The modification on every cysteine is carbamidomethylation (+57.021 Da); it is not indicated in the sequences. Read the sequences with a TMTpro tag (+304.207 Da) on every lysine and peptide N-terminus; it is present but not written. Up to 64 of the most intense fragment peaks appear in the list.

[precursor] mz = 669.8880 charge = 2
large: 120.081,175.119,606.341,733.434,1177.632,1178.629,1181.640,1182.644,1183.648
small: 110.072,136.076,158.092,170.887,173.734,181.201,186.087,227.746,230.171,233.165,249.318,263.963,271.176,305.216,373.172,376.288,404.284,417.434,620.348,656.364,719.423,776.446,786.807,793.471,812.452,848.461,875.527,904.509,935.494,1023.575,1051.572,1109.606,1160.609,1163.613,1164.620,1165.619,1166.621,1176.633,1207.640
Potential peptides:
1) VSDLGQFIR, probability 99%
Elemental formula: C54[13C]7H100N14[15N]2O17 | Theoretical neutral mass: 1337.7628 Da | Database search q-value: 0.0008 | Protein match: A-kinase anchor protein 10, mitochondrial (AKAP10, O43572) | Residues: 591-599 | Taxon: Homo sapiens | Observed mass: 1337.761 Da
Fragment matches: 120.081 [immonium F], 158.092 [y1-NH3], 175.119 [y1], 271.176 [y2-NH3], 305.216 [tag ion], 373.172 [int SDLG], 376.288 [a1], 404.284 [b1], 606.341 [b3], 620.348 [y5], 719.423 [b4], 733.434 [y6], 776.446 [b5], 848.461 [y7], 904.509 [b6], 935.494 [y8], 1023.575 [a7], 1051.572 [b7]

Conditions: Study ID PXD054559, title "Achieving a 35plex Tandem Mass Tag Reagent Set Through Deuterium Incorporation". The sample is from Homo sapiens. The sample: material: cells. The peptides come from proteins digested with trypsin. Spectra were acquired by HCD fragmentation.